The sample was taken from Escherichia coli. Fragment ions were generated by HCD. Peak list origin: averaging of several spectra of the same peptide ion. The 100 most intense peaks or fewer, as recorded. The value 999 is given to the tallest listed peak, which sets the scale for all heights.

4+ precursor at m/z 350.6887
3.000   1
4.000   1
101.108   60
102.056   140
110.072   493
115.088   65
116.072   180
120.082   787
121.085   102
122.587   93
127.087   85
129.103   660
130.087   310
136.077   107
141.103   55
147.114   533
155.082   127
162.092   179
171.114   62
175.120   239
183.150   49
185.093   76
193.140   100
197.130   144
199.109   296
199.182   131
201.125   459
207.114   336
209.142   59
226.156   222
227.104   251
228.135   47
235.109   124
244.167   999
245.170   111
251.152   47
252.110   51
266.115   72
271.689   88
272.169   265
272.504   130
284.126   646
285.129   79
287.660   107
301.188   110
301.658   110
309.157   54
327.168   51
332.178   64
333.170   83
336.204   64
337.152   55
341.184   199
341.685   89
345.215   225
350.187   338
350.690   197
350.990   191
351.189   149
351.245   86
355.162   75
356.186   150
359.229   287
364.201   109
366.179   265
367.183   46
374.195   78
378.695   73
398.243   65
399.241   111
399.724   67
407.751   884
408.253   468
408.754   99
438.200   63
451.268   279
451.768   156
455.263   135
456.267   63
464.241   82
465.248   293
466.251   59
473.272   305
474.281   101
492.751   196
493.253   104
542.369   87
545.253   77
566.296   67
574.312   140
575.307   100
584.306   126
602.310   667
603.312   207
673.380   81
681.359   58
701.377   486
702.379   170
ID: DIHVHVPEGATPK
Certainty: 0.99
Chemical formula: C62H98N18O19; Bonds covered: 9 of 12; From protein: Lon protease (lon, P0A9M0); Residues whose order the peaks leave open: D1-H3, P7-E8
Peak assignments: 244.167 y2, 602.310 b5, 129.103 y1-H2O, 284.126 int(PEG), 147.114 y1, 110.072 immonium H, 701.377 b6, 201.125 a2, 130.087 y1-NH3, 473.272 y5, 199.109 int(TP), 465.248 b4, 366.179 b3, 227.104 int(PE), 345.215 y3, 226.156 y2-H2O, 603.312 b5 isotope, 341.184 y7-H2O++, 350.690 precursor++++, 492.751 b9++, 702.379 b6 isotope, 197.130 int(VP), 102.056 immonium E, 574.312 a5, 455.263 y5-H2O, 245.170 y2 isotope, 301.658 b5++, 493.253 b9++ isotope, 474.281 y5 isotope, 575.307 a5 isotope, 122.587 y2++, 341.685 y7-H2O++ isotope, 464.241 b8++, 673.380 a6, 285.129 int(PEG) isotope, 374.195 int(HVH), 355.162 int(PEGA), 266.115 int(PEG-H2O), 398.243 y4-H2O, 336.204 int(VHV), 456.267 y5-H2O isotope, 171.114 int(TP-CO), 101.108 immonium K, 466.251 b4 isotope, 681.359 y7-H2O, 327.168 int(GATP), 251.152 int(IH), 228.135 y5-H2O++, 367.183 b3 isotope